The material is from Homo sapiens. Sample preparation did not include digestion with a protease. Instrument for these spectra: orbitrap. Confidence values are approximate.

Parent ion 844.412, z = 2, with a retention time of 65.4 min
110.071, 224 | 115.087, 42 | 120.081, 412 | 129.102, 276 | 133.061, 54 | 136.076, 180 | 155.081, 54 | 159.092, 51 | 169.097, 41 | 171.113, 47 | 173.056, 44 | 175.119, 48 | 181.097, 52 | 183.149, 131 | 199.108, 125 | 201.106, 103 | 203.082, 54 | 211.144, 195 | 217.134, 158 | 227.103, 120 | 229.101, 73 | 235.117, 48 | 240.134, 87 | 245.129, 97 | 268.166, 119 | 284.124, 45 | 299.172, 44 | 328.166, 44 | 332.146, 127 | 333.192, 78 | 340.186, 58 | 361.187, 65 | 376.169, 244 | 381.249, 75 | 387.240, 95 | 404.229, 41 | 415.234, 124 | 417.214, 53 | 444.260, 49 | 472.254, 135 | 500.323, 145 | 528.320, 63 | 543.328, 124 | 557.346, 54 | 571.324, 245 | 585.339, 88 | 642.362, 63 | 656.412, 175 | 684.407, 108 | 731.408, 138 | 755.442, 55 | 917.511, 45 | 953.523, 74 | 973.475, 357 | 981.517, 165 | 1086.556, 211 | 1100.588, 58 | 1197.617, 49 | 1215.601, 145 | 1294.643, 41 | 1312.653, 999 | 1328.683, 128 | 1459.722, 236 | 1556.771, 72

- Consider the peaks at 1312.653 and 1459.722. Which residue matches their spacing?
  A residue mass of 147.068, that of phenylalanine (F), matches the observed gap of 147.069.

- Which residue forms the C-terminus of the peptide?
  D, aspartate.

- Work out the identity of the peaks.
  {"immonium F": 120.081, "immonium Y": 136.076, "AP internal": 169.097, "PT-CO internal": 171.113, "PT-H2O internal": 181.097, "LP-CO internal": 183.149, "PT internal": 199.108, "a2": 201.106, "LP internal": 211.144, "PF-CO internal": 217.134, "PE internal": 227.103, "b2": 229.101, "PF internal": 245.129, "y3": 332.146, "PEL internal": 340.186, "b3": 376.169, "y9": 973.475, "y10": 1086.556, "y11": 1215.601, "y12-H2O": 1294.643, "y12": 1312.653, "y13": 1459.722, "y14": 1556.771}

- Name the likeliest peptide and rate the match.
  MPFPELPRPYGAPTD 0.99